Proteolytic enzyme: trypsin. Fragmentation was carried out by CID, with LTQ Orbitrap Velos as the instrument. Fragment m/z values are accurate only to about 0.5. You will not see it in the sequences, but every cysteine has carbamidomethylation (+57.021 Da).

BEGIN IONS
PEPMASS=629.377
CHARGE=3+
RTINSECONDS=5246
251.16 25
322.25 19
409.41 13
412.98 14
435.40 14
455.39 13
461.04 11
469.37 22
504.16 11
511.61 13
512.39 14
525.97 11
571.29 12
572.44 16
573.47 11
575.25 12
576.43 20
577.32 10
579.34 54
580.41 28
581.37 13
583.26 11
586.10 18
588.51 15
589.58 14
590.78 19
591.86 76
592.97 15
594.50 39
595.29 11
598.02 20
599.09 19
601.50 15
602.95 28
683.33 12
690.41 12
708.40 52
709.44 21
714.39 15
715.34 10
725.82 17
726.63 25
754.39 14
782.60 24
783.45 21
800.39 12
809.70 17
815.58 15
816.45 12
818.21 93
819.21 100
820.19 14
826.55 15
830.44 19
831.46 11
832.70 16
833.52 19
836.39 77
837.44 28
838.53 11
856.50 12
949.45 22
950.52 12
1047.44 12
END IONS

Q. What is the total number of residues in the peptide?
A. Residues: 16.

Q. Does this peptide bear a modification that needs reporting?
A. Yes, it bears a SILAC label on K5 and a heavy SILAC label on R16.

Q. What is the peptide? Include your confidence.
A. {"LHAIK[Label:2H(4)]EQLIQEGLLDR[Label:13C(6)]": 0.99}

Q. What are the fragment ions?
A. 251.16 [b2] | 322.25 [b3] | 412.98 [b7 2+] | 469.37 [b8 2+] | 525.97 [b9 2+] | 579.34 [y5] | 591.86 [y15 3+] | 690.41 [y6-H2O] | 708.40 [y6] | 709.44 [y6 iso1] | 726.63 [y12 2+] | 818.21 [y14 2+] | 836.39 [y7] | 837.44 [y7 iso1] | 949.45 [y8] | 950.52 [y8 iso1]

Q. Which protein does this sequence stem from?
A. Protein deacetylase HDAC6 (HDAC6, Q9UBN7), residues 112 to 127.

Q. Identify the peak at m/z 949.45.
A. That peak, m/z 949.45, is y8: the last 8 residues (IQEGLLDR), charge 1+.

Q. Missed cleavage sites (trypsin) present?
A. No, none.

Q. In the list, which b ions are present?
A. b2, b3, b7, b8 and b9.